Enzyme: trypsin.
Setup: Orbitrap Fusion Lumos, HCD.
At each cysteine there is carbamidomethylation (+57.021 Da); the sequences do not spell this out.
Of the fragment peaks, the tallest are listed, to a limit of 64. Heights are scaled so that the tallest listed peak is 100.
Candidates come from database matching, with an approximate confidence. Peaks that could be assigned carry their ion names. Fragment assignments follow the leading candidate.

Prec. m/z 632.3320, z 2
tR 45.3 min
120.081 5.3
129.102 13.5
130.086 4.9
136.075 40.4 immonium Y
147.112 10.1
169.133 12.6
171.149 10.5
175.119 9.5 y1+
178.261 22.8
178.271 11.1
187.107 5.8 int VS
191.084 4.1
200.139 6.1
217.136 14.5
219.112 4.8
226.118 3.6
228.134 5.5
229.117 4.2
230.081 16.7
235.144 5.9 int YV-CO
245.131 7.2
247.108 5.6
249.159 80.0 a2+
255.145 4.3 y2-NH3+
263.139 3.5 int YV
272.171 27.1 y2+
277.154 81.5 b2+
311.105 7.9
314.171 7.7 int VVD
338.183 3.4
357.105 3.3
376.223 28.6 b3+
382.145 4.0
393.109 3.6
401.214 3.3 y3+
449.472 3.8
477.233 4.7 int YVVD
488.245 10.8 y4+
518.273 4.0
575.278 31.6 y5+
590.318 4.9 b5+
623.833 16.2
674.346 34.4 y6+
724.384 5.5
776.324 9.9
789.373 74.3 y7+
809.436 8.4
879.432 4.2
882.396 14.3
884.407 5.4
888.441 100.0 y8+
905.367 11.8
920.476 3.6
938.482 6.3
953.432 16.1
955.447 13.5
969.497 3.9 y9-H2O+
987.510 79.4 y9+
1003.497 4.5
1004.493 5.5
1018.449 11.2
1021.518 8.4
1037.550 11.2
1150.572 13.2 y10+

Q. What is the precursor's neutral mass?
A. 1262.649 Da, from (m/z − 1.00728) × 2.

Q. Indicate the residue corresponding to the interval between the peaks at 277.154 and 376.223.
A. The distance between the peaks is 99.069, which fits the residue mass of valine (V), 99.068.

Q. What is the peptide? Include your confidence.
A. IYVVDVSSEPR [secure]
Probable second peptide in the scan: YM[+15.9949]ACCLLYR [z=2] - b2+ 311.105, y2+ 338.183, b3+ 382.145, y5+ 724.384, y6+ 884.407, y7+ 955.447